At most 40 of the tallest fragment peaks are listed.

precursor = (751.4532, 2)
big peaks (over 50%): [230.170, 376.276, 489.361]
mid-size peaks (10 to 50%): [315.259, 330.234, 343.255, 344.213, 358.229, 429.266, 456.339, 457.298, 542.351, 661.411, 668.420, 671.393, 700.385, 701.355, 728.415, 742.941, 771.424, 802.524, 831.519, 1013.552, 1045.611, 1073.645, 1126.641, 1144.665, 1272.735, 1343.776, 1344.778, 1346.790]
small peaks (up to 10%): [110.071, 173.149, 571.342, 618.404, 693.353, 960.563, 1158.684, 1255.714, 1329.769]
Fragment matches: 376.276: y1 +K(tmt), 489.361: y2 +L, 661.411: y4 +GD, 831.519: y6 +GL, 960.563: y7 +E, 1073.645: y8 +L, 1144.665: y9 +A, 358.229: b1 +(tmt)-Q, 429.266: b2 +A, 542.351: b3 +L, 671.393: b4 +E, 728.415: b5 +G, 1013.552: b8 +LGD, 1126.641: b9 +L, 330.234: a1, 742.941: precursor-NH3++, 230.170: whole tag
Peptide: (tmt)-QALEGLGDLK(tmt), probability 0.99
Mods: a TMT 6/10/11-plex tag on the N-terminus and a TMT 6/10/11-plex tag on K10; Theoretical neutral mass: 1500.8917 Da; Share of listed intensity explained: 60%; Backbone bonds with an ion: 8 of 9; Precursor neutral mass: 1500.892 Da

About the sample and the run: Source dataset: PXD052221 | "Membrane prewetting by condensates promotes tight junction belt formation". The origin of the sample is Canis lupus familiaris. APEX2 biotin-phenol labelling, SP3 digestion with trypsin, TMT10plex labelling, high-pH fractionation into 6 fractions, nanoLC on Orbitrap Fusion Lumos, data-dependent acquisition. Experimental condition: strain: MDCK-II. Digestion enzyme: trypsin. The experiment used Orbitrap Fusion Lumos as its mass spectrometer.